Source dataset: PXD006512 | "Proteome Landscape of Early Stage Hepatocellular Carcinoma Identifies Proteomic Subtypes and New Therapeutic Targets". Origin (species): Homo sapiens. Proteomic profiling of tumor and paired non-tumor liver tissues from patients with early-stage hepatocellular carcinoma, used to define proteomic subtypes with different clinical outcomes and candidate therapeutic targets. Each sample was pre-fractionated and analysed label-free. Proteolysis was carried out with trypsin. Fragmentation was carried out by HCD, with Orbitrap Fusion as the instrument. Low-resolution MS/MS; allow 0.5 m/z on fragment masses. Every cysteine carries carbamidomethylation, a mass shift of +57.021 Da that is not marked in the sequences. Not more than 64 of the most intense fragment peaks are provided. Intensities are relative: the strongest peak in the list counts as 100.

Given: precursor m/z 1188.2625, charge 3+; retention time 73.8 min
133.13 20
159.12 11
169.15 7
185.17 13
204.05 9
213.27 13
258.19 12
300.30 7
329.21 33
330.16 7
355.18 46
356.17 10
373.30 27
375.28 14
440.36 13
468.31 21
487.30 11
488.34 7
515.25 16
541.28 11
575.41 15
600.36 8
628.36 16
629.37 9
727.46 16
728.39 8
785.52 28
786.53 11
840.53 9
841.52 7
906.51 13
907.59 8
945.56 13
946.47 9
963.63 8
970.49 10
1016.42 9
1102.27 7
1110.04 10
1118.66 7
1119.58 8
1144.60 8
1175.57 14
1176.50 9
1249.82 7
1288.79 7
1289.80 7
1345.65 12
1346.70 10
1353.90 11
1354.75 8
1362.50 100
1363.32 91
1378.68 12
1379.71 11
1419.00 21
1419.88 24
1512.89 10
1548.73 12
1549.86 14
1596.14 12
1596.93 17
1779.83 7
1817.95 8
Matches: {"IVCPAWIPELNSVEHGPDGISFGAACPLSIVEK": "fairly high"}
Mods: only the fixed ones
Monoisotopic mass: 3561.7636 Da
Precursor mass error: +0.6 ppm
Share of listed intensity explained: 48%
Bond coverage: 13 of 32
Specificity: one end was not made by the enzyme
Order not shown by the fragments: I1-V2, P4-A5, P8-H15, G16-D18, G19-I20, S21-F22, G23-A25, P27-L28, S29-I30, V31-K33
Ion assignments: y_3 375.28; y_5 575.41; y_7 785.52; y_8 945.56; y_11 1144.60; y_13 1378.68; y_15 1548.73; y_18 1817.95; y_26++ 1362.50; y_27++ 1419.00; y_30++ 1596.14; b_2 213.27; b_3 373.30; b_5 541.28; b_6 727.46; b_7 840.53; y_2-H2O 258.19; b_3-H2O 355.18; a_2 185.17; W immonium 159.12; b_3-H2O isotope 356.17; b_6 isotope 728.39; y_7 isotope 786.53; y_8 isotope 946.47; y_13 isotope 1379.71; y_15 isotope 1549.86